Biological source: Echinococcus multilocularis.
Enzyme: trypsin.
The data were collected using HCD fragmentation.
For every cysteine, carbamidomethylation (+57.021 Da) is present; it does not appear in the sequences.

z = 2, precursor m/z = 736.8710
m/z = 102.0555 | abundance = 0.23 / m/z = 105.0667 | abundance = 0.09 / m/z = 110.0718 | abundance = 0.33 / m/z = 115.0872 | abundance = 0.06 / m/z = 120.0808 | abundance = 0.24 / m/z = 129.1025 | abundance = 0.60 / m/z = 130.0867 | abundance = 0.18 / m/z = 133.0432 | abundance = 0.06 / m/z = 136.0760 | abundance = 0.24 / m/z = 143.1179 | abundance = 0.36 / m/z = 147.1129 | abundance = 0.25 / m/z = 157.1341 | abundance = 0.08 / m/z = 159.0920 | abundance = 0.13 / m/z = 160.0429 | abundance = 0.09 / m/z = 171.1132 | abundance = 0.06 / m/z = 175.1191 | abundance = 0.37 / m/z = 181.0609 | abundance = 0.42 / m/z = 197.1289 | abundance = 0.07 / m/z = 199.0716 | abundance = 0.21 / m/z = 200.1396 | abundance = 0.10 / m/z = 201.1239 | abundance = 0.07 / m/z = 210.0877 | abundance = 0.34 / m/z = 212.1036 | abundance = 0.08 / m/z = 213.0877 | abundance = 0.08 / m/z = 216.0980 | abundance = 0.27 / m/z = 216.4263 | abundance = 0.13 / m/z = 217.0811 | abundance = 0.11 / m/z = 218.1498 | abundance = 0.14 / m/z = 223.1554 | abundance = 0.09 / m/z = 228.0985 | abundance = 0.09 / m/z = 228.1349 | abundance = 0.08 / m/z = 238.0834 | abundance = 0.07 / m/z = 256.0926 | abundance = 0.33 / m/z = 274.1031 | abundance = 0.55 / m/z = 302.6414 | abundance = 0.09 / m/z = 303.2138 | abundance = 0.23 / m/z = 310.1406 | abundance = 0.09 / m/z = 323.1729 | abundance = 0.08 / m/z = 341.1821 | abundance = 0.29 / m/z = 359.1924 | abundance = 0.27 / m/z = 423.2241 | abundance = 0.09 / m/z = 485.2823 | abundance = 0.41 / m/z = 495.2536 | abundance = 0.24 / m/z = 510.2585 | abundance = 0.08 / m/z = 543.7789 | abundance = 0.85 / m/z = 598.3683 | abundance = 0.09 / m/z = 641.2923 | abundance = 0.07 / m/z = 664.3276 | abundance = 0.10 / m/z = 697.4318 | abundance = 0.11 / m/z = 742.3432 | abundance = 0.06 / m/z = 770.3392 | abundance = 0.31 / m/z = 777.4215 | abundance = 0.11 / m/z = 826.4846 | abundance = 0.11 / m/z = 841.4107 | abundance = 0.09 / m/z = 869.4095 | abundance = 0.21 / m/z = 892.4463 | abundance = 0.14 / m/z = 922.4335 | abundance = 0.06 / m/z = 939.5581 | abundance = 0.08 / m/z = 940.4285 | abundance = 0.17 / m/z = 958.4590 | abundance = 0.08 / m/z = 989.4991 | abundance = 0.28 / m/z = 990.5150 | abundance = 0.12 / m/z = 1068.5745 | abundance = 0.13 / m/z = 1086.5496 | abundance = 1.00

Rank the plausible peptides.
ESGIPPDLSMEVAK (99%)

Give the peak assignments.
1086.5496 = y10, 543.7789 = y10 2+, 129.1025 = y1-H2O, 274.1031 = b3, 256.0926 = b3-H2O, 989.4991 = y9, 147.1129 = y1, 495.2536 = y9 2+, 102.0555 = a1, 199.0716 = b2-H2O, 130.0867 = y1-NH3, 218.1498 = y2, 892.4463 = y8, 217.0811 = b2, 777.4215 = y7, 200.1396 = y2-H2O, 664.3276 = y6, 423.2241 = internal-IPPD, 310.1406 = internal-PPD, 510.2585 = internal-PPDLS, 641.2923 = internal-PPDLSM, 201.1239 = y2-NH3

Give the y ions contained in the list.
y1, y2, y6, y7, y8, y9 and y10.

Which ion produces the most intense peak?
m/z 1086.5496, ion y10, the last 10 residues (PPDLSMEVAK), charge 1+.